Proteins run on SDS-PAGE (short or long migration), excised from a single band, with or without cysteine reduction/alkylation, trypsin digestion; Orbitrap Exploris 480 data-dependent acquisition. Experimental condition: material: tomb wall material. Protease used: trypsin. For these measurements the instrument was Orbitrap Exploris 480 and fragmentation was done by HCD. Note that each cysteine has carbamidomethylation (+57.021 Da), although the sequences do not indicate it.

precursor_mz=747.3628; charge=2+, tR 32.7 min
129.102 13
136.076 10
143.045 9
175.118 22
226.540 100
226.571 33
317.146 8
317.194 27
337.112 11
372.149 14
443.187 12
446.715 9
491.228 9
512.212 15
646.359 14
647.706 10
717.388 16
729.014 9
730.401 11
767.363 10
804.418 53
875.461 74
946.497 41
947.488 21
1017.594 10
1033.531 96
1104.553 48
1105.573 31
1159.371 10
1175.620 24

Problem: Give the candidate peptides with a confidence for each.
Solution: GSSSAASAASATIDAAR - firm

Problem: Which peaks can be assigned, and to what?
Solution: 175.12 y1+; 317.19 y3+; 646.36 y6+; 717.39 y7+; 804.42 y8+; 875.46 y9+; 946.50 y10+; 1033.53 y11+; 1104.55 y12+; 1175.62 y13+; 372.15 b5-H2O+; 443.19 b6-H2O+; 317.15 int(SSAA)

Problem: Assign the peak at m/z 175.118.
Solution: m/z 175.118 represents y1+, namely the last residue (R), charge 1+.

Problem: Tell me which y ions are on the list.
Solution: y1, y3, y6, y7, y8, y9, y10, y11, y12 and y13.